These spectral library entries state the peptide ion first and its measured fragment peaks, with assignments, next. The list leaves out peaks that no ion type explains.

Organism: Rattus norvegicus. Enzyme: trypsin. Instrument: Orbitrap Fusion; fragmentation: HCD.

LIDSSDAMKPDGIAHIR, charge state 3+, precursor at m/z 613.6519
175.119 : 6 <y1>
199.180 : 83 <a2>
201.125 : 2 <ID-CO internal>
203.067 : 4 <DS internal>
227.175 : 18 <b2>
229.119 : 3 <ID internal>
260.142 : 7 <MK internal>
270.109 : 13 <PDG internal>
272.087 : 2 <DSS-H2O internal>
274.104 : 3 <SDA internal>
288.204 : 2 <y2>
290.099 : 2 <DSS internal>
342.203 : 6 <b3>
361.135 : 4 <SSDA internal>
383.190 : 2 <PDGI internal>
405.129 : 4 <DSSD internal>
425.266 : 2 <y3>
439.750 : 5 <y8++>
496.300 : 5 <y4>
503.792 : 8 <y9++>
569.313 : 3 <y10++>
604.832 : 10 <y11++>
662.344 : 8 <y12++>
666.405 : 14 <y6>
705.859 : 11 <y13++>
749.378 : 23 <y14++>
781.436 : 3 <y7>
797.887 : 6 <y15-H2O++>
798.387 : 9 <y15-H2O++ isotope>
806.890 : 100 <y15++>
861.463 : 3 <y8-NH3>
863.433 : 16 <y16++>
878.483 : 75 <y8>
1006.575 : 12 <y9>
1137.623 : 7 <y10>
Certainty: almost certain